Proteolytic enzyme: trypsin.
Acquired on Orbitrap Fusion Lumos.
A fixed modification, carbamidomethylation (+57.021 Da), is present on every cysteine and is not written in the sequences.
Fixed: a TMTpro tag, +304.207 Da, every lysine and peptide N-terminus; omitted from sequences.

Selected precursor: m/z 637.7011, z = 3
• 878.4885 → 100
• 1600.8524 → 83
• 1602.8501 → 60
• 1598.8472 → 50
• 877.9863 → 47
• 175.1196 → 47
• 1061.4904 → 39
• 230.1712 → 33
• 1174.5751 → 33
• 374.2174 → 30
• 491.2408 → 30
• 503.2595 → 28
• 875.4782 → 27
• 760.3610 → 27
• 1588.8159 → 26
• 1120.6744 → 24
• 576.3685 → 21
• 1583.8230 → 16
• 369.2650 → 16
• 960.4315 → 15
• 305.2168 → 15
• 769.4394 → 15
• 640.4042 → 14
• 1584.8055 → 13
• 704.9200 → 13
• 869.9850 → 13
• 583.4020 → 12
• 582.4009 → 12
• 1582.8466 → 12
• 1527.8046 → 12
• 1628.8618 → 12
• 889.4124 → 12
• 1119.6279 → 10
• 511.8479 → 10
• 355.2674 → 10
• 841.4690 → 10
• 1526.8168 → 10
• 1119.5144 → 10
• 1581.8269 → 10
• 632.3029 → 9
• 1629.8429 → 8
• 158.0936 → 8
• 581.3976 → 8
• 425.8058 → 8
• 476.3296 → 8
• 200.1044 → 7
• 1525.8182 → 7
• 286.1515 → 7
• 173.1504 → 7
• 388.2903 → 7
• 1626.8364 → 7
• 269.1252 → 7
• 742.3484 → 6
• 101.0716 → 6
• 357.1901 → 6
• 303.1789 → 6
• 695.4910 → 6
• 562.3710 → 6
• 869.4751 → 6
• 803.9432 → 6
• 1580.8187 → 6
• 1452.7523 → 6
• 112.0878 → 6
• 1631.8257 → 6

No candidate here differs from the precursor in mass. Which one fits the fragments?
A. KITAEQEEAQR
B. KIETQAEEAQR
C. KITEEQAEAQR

The answer is A, KITAEQEEAQR. Per candidate, the matched b and y ions number 17 for A, 12 for B and 12 for C.

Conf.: 99%
Peak identities: 175.1196 is y1 +R; 303.1789 is y2 +Q; 374.2174 is y3 +A; 503.2595 is y4 +E; 632.3029 is y5 +E; 760.3610 is y6 +Q; 889.4124 is y7 +E; 1061.4904 is y9 +TA; 1174.5751 is y10 +I; 369.2650 is b1 2+ +K; 425.8058 is b2 2+ +I; 476.3296 is b3 2+ +T; 511.8479 is b4 2+ +A; 576.3685 is b5 2+ +E; 640.4042 is b6 2+ +Q; 704.9200 is b7 2+ +E; 769.4394 is b8 2+ +E; 158.0936 is y1-NH3; 286.1515 is y2-NH3; 357.1901 is y3-NH3; 742.3484 is y6-H2O; 101.0716 is Imm-Q; 112.0878 is Imm-R-NH3; 305.2168 is intact tag